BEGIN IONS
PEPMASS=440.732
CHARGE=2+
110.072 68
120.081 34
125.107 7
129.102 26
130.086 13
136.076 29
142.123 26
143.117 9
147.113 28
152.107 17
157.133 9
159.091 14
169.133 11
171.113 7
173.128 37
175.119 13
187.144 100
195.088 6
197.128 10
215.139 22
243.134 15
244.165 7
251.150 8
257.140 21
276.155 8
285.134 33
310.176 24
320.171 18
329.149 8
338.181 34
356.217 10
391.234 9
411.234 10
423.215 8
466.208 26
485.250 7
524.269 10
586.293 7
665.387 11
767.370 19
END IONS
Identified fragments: 110.072 = Imm-H, 120.081 = Imm-F, 136.076 = Imm-Y, 187.144 = a2, 197.128 = b2-H2O, 215.139 = b2, 251.150 = IH internal, 257.140 = HF-CO internal, 285.134 = HF internal, 320.171 = SIH-H2O internal, 329.149 = y2, 338.181 = SIH internal, 466.208 = y3, 485.250 = SIHF internal, 767.370 = y6
Candidate: LTSIHFY
Estimated confidence: possible
Runners-up: LSAWFEK (unlikely)
Different peptides fit this precursor.

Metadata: Organisms in this study: Spodoptera frugiperda and Trichoplusia ni. Experimental condition: strain: Sf21; material: cells; extract: tryptic peptides, high pH reversed-phase prefractionated; method: MaxQuant Andromeda peak list, HCD FTMS. Digest: trypsin. Charge deconvolution was applied to those fragments whose charge was readable.